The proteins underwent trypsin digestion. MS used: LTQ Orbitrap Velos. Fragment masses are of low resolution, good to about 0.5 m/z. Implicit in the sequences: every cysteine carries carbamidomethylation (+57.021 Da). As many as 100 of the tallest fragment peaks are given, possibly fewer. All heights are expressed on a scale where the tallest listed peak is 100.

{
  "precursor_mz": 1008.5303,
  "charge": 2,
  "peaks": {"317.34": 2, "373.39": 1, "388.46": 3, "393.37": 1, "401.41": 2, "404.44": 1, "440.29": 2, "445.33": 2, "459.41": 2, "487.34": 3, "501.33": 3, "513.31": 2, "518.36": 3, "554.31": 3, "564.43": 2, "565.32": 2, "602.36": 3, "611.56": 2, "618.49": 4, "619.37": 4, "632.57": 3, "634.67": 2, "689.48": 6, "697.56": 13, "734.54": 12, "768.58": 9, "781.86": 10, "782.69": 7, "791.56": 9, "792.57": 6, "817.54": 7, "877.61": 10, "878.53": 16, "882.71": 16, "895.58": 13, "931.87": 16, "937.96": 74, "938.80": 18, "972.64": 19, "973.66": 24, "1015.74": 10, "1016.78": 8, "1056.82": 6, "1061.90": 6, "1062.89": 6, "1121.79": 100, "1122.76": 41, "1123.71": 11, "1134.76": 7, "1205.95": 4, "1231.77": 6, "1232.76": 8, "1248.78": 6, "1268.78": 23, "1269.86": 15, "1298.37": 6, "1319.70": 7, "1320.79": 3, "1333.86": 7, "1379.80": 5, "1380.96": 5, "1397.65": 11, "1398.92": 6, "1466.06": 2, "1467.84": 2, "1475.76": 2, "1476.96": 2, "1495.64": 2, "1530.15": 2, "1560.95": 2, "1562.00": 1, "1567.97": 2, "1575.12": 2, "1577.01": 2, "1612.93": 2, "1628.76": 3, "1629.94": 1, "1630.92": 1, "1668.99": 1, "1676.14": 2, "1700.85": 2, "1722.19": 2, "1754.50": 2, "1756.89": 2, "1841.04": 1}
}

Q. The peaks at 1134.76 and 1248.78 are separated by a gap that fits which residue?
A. The two peaks differ by 114.02; this matches asparagine (N), residue mass 114.04.

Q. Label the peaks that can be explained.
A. 317.34 y(3) +AAR, 388.46 y(4) +A, 487.34 y(5) +V, 697.56 y(7) +PI, 768.58 y(8) +A, 882.71 y(9) +N, 1121.79 y(12) +PAA, 1268.78 y(13) +F, 619.37 b(5), 895.58 b(7) +EF, 1134.76 b(10) +PAA, 1248.78 b(11) +N, 1319.70 b(12) +A, 1379.80 y(14)-H2O, 1380.96 y(14)-NH3, 602.36 b(5)-NH3, 877.61 b(7)-H2O, 878.53 b(7)-NH3, 1231.77 b(11)-NH3, 1398.92 b(13)-H2O, 1122.76 y(12) isotope, 1269.86 y(13) isotope, 1320.79 b(12) isotope

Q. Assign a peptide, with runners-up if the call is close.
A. {"DLINYEFPAANAPIVAAAR": "99%"}

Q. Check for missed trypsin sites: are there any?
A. No missed cleavages.

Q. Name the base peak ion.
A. The annotation at m/z 1121.79 is y(12), which stands for the last 12 residues (PAANAPIVAAAR), charge 1+.

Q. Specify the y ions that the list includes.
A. y3, y4, y5, y7, y8, y9, y12 and y13.